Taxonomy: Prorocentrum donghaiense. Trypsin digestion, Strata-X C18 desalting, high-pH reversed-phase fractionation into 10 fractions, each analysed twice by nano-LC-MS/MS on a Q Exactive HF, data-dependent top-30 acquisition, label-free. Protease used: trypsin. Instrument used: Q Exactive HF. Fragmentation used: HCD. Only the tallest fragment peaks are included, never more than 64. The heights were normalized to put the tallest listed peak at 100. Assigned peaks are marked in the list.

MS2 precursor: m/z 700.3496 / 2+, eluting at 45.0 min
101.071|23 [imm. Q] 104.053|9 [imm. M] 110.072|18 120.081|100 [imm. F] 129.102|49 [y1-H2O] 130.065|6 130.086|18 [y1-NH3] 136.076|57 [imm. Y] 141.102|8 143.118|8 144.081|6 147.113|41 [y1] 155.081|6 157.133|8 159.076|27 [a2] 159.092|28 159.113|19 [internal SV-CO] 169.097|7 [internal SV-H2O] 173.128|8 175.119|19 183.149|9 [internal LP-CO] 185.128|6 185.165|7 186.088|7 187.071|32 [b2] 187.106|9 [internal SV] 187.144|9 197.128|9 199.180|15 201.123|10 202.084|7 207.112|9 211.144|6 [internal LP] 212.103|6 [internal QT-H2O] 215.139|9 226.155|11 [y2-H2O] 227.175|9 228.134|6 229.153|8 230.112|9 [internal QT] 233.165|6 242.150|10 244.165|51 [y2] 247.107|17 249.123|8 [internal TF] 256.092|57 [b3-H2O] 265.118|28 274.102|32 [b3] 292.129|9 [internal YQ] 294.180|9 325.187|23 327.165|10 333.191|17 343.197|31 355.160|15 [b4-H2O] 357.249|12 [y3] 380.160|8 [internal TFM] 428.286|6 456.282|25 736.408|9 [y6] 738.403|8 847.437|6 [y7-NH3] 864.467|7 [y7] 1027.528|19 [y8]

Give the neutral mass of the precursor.
1398.685 Da, obtained as 2 × (m/z − 1.00728).

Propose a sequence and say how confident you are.
DASVYQTFMLPK (99%)

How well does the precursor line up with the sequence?
theoretical_mz=700.3499; error=-0.5 ppm.